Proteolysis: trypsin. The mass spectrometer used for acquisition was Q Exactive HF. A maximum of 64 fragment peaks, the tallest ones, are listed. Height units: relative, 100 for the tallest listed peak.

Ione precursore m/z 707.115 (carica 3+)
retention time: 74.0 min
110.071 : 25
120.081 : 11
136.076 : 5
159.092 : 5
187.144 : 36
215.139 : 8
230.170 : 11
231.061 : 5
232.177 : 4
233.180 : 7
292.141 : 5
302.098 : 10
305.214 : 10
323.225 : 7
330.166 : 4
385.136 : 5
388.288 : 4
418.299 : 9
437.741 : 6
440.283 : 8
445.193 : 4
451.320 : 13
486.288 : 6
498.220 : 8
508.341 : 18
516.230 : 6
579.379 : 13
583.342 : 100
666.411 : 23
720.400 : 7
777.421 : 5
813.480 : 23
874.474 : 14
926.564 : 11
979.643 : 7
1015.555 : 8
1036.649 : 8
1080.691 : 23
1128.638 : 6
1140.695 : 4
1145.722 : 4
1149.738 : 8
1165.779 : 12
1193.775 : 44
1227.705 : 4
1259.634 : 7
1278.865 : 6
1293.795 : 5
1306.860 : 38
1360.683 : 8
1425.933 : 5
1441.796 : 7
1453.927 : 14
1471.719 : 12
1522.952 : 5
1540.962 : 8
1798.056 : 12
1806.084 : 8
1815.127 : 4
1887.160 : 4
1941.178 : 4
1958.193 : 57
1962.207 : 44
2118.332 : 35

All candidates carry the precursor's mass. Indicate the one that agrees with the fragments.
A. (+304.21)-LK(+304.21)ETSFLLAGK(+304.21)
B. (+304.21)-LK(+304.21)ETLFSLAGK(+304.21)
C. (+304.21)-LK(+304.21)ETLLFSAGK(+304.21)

Best fit: C

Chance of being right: 99%
Peak annotations:
* 120.081 = immonium F
* 305.214 = intact tag
* 418.299 = b(1)+
* 451.320 = y(1)+
* 508.341 = y(2)+
* 579.379 = y(3)+
* 666.411 = y(4)+
* 813.480 = y(5)+
* 926.564 = y(6)+
* 979.643 = b(3)+
* 1080.691 = b(4)+
* 1140.695 = y(8)+
* 1165.779 = a(5)+
* 1193.775 = b(5)+
* 1278.865 = a(6)+
* 1306.860 = b(6)+
* 1425.933 = a(7)+
* 1453.927 = b(7)+
* 1522.952 = b(8)-H2O+
* 1540.962 = b(8)+